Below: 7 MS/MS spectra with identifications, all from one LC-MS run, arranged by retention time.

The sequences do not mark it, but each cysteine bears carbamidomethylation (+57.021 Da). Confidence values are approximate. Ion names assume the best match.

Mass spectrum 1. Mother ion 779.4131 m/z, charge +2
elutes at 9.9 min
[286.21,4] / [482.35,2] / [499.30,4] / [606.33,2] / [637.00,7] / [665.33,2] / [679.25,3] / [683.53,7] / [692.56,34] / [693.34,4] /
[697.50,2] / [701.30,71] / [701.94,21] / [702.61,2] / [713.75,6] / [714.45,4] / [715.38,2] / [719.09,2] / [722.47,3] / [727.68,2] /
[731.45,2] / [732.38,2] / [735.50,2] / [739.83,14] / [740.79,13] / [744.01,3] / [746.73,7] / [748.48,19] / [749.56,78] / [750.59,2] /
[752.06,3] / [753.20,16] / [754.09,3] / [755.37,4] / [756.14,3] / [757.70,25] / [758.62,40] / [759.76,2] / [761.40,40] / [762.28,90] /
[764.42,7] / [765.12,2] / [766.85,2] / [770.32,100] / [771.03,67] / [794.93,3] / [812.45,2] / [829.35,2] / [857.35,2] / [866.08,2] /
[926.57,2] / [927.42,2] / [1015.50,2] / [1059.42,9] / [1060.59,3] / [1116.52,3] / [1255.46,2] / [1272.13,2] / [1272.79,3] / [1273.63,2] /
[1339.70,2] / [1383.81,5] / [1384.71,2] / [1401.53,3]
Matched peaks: y10 at 1059.42, y12 +GR at 1272.79, y12(2+) at 637.00, y13(2+) +E at 701.30, b2 +RE at 286.21, b4 +GR at 499.30, b6 +PS at 683.53, b7 +E at 812.45, b8 +N at 926.57, b6-H2O at 665.33, b13(2+) or y13-H2O(2+) at 692.56, parent-H2O(2+) at 770.32, y10 isotope at 1060.59, y12 isotope at 1273.63
Sequence: REGRPSENATLTAR (0.99)
Precursor mass error: +6.2 ppm | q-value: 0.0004 | Source protein: Polyribonucleotide nucleotidyltransferase (pnp, A0A2T5IRH4) | Protein's organism: Trichococcus patagoniensis | Measured neutral mass: 1556.812 Da | Residues the ladder does not order: G3-R4, P5-S6, A9-R14

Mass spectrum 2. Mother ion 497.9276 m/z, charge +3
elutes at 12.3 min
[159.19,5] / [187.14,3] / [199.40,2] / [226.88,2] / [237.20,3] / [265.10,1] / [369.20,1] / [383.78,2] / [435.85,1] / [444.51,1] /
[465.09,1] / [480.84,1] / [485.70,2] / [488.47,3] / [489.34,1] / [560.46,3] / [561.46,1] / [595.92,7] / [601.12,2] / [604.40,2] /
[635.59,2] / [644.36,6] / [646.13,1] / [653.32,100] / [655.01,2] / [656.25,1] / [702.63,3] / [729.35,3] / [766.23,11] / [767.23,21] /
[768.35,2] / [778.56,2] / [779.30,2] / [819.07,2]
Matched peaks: y9(2+) at 560.46, y10(2+) +A at 595.92, y11(2+) +D at 653.32, b2 +SV at 187.14, y11-H2O(2+) at 644.36, a2 at 159.19
Sequence: SVDAERETESLKK (0.90)
Precursor mass error: +2.2 ppm | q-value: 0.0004 | Source protein: Ribonuclease R (rnr, A0A2T5IN73) | Protein's organism: Trichococcus patagoniensis | Measured neutral mass: 1490.761 Da | Residues the ladder does not order: S1-V2, E5-K13

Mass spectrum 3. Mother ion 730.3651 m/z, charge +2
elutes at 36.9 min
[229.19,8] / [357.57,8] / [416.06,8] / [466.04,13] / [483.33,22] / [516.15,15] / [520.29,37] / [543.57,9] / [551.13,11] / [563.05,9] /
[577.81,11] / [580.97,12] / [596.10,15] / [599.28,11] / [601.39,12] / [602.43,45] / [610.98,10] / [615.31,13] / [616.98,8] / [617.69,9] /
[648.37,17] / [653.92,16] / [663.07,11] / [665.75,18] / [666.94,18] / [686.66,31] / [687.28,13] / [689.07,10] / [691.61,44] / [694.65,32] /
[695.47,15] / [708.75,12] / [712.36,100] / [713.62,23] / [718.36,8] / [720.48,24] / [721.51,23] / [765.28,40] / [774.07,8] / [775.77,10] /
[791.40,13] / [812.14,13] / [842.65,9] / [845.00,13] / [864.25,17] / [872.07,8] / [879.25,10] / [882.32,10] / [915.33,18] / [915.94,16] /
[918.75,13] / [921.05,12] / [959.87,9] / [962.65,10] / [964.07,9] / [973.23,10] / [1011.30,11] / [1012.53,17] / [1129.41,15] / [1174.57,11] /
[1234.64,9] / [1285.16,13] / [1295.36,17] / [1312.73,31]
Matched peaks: y7 at 765.28, y8 +V at 864.25, y9 +F at 1011.30, y10 +Y at 1174.57, b5 at 596.10, b10 at 1129.41
Sequence: GLDYFVSM(ox)EAALK (0.90)
Precursor mass error: +6.3 ppm | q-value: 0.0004 | Source protein: Glutamine--fructose-6-phosphate aminotransferase [isomerizing] (glmS, A0A2T5INW7) | Protein's organism: Trichococcus patagoniensis | Measured neutral mass: 1458.716 Da | Residues the ladder does not order: G1-D3, S7-A10, A11-K13

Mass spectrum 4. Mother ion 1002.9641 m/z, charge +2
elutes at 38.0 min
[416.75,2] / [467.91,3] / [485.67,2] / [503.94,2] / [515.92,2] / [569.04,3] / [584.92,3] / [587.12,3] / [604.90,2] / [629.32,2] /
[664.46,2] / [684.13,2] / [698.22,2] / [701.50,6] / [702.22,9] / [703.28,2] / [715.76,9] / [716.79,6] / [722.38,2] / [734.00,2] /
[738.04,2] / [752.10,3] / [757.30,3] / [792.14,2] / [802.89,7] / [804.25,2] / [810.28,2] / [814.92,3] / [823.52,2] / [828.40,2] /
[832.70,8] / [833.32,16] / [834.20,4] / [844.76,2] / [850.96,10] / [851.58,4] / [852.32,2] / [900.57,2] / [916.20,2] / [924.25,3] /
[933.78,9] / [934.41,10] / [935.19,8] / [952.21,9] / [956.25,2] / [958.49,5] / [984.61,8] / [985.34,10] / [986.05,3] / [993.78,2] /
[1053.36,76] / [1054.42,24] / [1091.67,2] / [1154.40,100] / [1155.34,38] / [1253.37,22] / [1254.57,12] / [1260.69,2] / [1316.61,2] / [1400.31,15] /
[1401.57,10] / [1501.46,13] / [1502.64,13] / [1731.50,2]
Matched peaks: y7 at 956.25, y8 +P at 1053.36, y9 +T at 1154.40, y10 +V at 1253.37, y11 +F at 1400.31, y12 +T at 1501.46, b5 at 503.94, b6 +T at 604.90, b7 +F at 752.10, b8 +V at 850.96, b9 +T at 952.21, b6-H2O at 587.12, b8-H2O at 833.32, b9-H2O at 934.41, a9 at 924.25, b8-H2O isotope at 834.20, y8 isotope at 1054.42, y9 isotope at 1155.34, y12 isotope at 1502.64
Sequence: EGMSVTFVTPNEM(ox)DYLR (0.90)
Precursor mass error: +8.4 ppm | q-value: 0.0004 | Source protein: DEAD-box ATP-dependent RNA helicase CshA (cshA, A0A2T5IF61) | Protein's organism: Trichococcus patagoniensis | Measured neutral mass: 2003.914 Da | Residues the ladder does not order: E1-V5, N11-R17

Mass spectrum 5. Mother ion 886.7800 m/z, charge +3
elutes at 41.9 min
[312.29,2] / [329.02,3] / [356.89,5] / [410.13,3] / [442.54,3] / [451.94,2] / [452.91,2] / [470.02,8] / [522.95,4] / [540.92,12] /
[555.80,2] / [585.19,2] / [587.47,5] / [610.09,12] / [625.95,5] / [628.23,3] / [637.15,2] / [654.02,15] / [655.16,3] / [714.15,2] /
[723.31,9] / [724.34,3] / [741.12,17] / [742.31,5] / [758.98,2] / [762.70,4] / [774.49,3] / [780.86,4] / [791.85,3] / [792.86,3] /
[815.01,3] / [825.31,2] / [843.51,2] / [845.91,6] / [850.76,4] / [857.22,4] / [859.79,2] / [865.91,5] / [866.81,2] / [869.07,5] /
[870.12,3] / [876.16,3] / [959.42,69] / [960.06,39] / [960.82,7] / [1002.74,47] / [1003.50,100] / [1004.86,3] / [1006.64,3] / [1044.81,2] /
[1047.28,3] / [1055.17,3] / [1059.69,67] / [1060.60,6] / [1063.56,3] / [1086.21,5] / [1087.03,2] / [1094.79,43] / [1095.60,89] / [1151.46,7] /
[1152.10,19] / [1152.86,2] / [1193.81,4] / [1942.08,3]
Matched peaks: y14(2+) at 792.86, y15(2+) +E at 857.22, y17(2+) +GM(ox) at 959.42, y18(2+) +S at 1002.74, y19(2+) +I at 1059.69, y20(2+) +A at 1094.79, y21(2+) +I at 1151.46, b4 at 356.89, b5 +I at 470.02, b6 +A at 540.92, b7 +I at 654.02, b8 +S at 741.12, b5-H2O at 451.94, b7 isotope at 655.16, b8 isotope at 742.31
Sequence: AGDLIAISGM(ox)EDIFVGETVTPVDHR (0.90)
Precursor mass error: +6.6 ppm | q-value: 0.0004 | Source protein: Large ribosomal subunit assembly factor BipA (bipA, A0A2T5IRC9) | Protein's organism: Trichococcus patagoniensis | Measured neutral mass: 2657.318 Da | Residues the ladder does not order: A1-L4, G9-M10, D12-R25

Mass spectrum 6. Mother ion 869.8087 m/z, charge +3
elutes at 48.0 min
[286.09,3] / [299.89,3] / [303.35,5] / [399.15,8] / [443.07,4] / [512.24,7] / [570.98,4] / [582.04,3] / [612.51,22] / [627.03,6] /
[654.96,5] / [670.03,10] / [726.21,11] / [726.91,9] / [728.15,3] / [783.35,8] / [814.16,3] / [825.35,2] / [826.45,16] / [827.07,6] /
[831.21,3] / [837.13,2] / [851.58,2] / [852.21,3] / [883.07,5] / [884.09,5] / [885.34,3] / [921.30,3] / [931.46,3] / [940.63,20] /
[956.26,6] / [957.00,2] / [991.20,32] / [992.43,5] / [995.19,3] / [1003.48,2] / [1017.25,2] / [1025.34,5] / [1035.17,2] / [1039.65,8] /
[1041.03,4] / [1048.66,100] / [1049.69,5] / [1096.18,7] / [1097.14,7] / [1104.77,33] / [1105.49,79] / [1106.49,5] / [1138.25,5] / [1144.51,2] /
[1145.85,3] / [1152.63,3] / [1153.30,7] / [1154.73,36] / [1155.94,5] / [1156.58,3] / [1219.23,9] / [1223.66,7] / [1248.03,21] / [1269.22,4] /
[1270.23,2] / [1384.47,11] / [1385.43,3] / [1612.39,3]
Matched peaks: y10 at 1223.66, y10(2+) at 612.51, y11(2+) +D at 670.03, y12(2+) +L at 726.21, y13(2+) +I at 783.35, y14(2+) +S at 826.45, y15(2+) +L at 883.07, y16(2+) +D at 940.63, y17(2+) +T at 991.20, y18(2+) +D at 1048.66, y19(2+) +L at 1105.49, y20(2+) +V at 1154.73, y21(2+) +E at 1219.23, y22(2+) +G at 1248.03, b3 +IGE at 299.89, b4 +V at 399.15, b5 +L at 512.24, b9 at 956.26, b11 +SI at 1156.58, b13 +LD at 1384.47, y2-NH3 at 286.09, b8-H2O at 825.35, b10-H2O at 1025.34, b13 isotope at 1385.43
Sequence: IGEVLDTDLSILDPIEPQKIDQR (0.99)
Precursor mass error: +9.2 ppm | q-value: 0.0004 | Source protein: ATP-binding cassette subfamily B protein (C8U37_103172, A0A2T5IPN1) | Protein's organism: Trichococcus patagoniensis | Measured neutral mass: 2606.404 Da | Residues the ladder does not order: P14-R23

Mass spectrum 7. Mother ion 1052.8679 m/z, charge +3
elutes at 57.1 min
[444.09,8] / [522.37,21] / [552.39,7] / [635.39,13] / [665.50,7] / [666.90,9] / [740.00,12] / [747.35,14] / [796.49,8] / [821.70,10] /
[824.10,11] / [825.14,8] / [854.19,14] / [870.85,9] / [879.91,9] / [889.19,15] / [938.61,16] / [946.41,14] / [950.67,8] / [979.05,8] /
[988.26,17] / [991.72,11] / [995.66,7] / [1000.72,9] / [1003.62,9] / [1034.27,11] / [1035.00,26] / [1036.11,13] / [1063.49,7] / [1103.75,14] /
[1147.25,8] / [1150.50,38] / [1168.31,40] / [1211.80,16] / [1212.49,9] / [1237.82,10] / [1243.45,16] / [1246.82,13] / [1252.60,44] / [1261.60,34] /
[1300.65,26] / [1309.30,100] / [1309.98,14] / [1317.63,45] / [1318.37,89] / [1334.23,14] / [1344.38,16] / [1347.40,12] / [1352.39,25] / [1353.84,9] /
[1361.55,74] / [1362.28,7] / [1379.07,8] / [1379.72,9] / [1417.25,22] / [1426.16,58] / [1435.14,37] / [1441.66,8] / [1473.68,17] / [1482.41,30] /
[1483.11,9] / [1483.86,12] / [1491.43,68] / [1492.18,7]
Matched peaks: y4 at 522.37, y5 +L at 635.39, y7 +SV at 821.70, y8 +E at 950.67, y9 +L at 1063.49, y10 +S at 1150.50, y12 +DN at 1379.72, y23(2+) at 1246.82, y25(2+) +VD at 1353.84, y27(3+) +HE at 991.72, b6 at 665.50, b14(2+) at 740.00, b15(2+) +L at 796.49, b16(2+) +D at 854.19, b22(2+) at 1168.31, b23(2+) +S at 1212.49, b24(2+) +V at 1261.60, b25(2+) +L at 1318.37, b26(2+) +S at 1361.55, b27(2+) +F at 1435.14, b28(2+) +I at 1491.43, y23-H2O(2+) at 1237.82, b24-H2O(2+) at 1252.60, b25-H2O(2+) at 1309.30, b27-H2O(2+) at 1426.16
Sequence: ALHEVDDANTGLEILDADNSLESVLSFIR (0.99)
Precursor mass error: +6.2 ppm | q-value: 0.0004 | Source protein: 1,4-alpha-glucan branching enzyme GlgB (glgB, A0A2T5IN37) | Protein's organism: Trichococcus patagoniensis | Measured neutral mass: 3155.582 Da | Residues the ladder does not order: A1-L2, H3-E4, V5-D6, D7-I14, D18-N19

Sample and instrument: Sample origin: Trichococcus patagoniensis. Experimental condition: strain: DSM 18806T; material: cells; treatment: growth at 0 °C; extract: French press lysate, in-gel tryptic digest; fraction: gel slice b. Proteins were digested with trypsin. Instrument = LTQ Orbitrap; fragmentation = CID. Fragment tolerance: 0.5 m/z.